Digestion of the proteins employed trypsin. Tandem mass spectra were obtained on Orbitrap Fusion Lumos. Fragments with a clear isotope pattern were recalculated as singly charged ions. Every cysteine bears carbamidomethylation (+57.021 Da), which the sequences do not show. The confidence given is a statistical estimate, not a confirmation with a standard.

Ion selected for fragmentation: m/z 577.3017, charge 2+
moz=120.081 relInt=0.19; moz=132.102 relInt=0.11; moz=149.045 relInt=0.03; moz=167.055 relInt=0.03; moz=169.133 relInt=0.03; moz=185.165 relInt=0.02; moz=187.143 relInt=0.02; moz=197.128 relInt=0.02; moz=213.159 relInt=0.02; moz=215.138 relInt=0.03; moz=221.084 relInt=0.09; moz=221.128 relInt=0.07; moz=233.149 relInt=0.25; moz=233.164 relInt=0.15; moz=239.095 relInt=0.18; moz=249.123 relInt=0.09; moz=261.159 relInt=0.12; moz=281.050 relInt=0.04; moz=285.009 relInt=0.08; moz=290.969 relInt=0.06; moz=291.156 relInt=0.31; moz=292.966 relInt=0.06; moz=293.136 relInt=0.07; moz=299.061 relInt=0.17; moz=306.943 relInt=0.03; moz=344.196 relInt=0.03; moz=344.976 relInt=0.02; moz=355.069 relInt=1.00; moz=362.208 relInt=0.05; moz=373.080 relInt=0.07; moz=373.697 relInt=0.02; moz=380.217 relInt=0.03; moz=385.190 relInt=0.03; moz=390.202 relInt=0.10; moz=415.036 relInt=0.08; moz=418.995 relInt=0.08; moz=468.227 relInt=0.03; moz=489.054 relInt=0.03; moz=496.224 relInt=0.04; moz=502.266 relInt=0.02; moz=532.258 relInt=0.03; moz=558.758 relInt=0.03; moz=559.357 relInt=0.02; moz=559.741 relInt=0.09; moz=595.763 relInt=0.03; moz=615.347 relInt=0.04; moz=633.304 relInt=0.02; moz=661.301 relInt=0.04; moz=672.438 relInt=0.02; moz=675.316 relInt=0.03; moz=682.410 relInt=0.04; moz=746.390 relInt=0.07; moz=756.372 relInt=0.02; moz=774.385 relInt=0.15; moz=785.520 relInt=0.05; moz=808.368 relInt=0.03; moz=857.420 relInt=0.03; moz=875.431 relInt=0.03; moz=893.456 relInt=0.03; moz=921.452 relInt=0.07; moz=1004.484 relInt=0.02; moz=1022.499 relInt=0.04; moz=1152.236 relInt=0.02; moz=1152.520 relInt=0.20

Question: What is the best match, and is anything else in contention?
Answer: IFEMGPVFTL, 0.99

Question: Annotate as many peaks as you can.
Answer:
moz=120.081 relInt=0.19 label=Imm-F; moz=132.102 relInt=0.11 label=y1+; moz=149.045 relInt=0.03 label=?; moz=167.055 relInt=0.03 label=?; moz=169.133 relInt=0.03 label=?; moz=185.165 relInt=0.02 label=?; moz=187.143 relInt=0.02 label=?; moz=197.128 relInt=0.02 label=?; moz=213.159 relInt=0.02 label=?; moz=215.138 relInt=0.03 label=y2-H2O+; moz=221.084 relInt=0.09 label=?; moz=221.128 relInt=0.07 label=?; moz=233.149 relInt=0.25 label=y2+; moz=233.164 relInt=0.15 label=a2+; moz=239.095 relInt=0.18 label=?; moz=249.123 relInt=0.09 label=?; moz=261.159 relInt=0.12 label=b2+; moz=281.050 relInt=0.04 label=?; moz=285.009 relInt=0.08 label=?; moz=290.969 relInt=0.06 label=?; moz=291.156 relInt=0.31 label=?; moz=292.966 relInt=0.06 label=?; moz=293.136 relInt=0.07 label=?; moz=299.061 relInt=0.17 label=?; moz=306.943 relInt=0.03 label=?; moz=344.196 relInt=0.03 label=int(PVF); moz=344.976 relInt=0.02 label=?; moz=355.069 relInt=1.00 label=?; moz=362.208 relInt=0.05 label=a3+; moz=373.080 relInt=0.07 label=?; moz=373.697 relInt=0.02 label=?; moz=380.217 relInt=0.03 label=y3+; moz=385.190 relInt=0.03 label=int(MGPV); moz=390.202 relInt=0.10 label=b3+; moz=415.036 relInt=0.08 label=?; moz=418.995 relInt=0.08 label=?; moz=468.227 relInt=0.03 label=?; moz=489.054 relInt=0.03 label=?; moz=496.224 relInt=0.04 label=?; moz=502.266 relInt=0.02 label=?; moz=532.258 relInt=0.03 label=?; moz=558.758 relInt=0.03 label=?; moz=559.357 relInt=0.02 label=?; moz=559.741 relInt=0.09 label=?; moz=595.763 relInt=0.03 label=?; moz=615.347 relInt=0.04 label=y6-H2O+; moz=633.304 relInt=0.02 label=?; moz=661.301 relInt=0.04 label=?; moz=672.438 relInt=0.02 label=?; moz=675.316 relInt=0.03 label=b6+; moz=682.410 relInt=0.04 label=?; moz=746.390 relInt=0.07 label=y7-H2O+; moz=756.372 relInt=0.02 label=b7-H2O+; moz=774.385 relInt=0.15 label=b7+; moz=785.520 relInt=0.05 label=?; moz=808.368 relInt=0.03 label=?; moz=857.420 relInt=0.03 label=?; moz=875.431 relInt=0.03 label=y8-H2O+; moz=893.456 relInt=0.03 label=a8+; moz=921.452 relInt=0.07 label=b8+; moz=1004.484 relInt=0.02 label=b9-H2O+; moz=1022.499 relInt=0.04 label=b9+; moz=1152.236 relInt=0.02 label=?; moz=1152.520 relInt=0.20 label=?

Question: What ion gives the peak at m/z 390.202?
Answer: That peak, m/z 390.202, is b3+: the first 3 residues (IFE), charge 1+.

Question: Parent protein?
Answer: Cytochrome c oxidase subunit 2 (MT-CO2, P00403), residues 218 to 227.